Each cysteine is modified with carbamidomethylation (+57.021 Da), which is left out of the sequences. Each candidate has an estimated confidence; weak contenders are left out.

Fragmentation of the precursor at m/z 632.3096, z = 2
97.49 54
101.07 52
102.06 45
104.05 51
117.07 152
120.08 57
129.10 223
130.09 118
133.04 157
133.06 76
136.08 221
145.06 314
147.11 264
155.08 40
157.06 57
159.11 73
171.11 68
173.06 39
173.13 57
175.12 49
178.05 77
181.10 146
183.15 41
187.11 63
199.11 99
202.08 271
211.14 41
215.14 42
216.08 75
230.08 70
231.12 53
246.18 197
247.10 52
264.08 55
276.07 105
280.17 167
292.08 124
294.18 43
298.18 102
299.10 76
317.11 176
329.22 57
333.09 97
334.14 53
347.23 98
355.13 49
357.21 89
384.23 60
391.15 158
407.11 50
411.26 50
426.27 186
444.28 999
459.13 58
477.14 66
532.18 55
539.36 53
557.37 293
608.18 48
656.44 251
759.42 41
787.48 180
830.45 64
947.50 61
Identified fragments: 147.11 = y1 | 246.18 = y2 | 347.23 = y3 | 444.28 = y4 | 557.37 = y5 | 656.44 = y6 | 608.18 = b6 | 129.10 = y1-18 | 130.09 = y1-17 | 329.22 = y3-18 | 426.27 = y4-18 | 539.36 = y5-18 | 101.07 = a2 | 230.08 = internal GGD | 280.17 = internal PTV-18 | 298.18 = internal PTV | 333.09 = internal GDC | 411.26 = internal VLPT | 104.05 = imm. M | 133.04 = imm. C(cam)
Interpretation: AGGDCM[Oxidation]VLPTVK - 99%
Chemical formula: C52H90N14O18S2
Error: +3.8 ppm
Share of listed intensity explained: 48%
Bonds covered: 6 of 11
Precursor neutral mass: 1262.605 Da

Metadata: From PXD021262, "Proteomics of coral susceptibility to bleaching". Sample conditions: organism: Montipora capitata; material: coral tissue and skeletal matrix. Enzyme: trypsin. The measurements used Q Exactive as the mass spectrometer and HCD for fragmentation.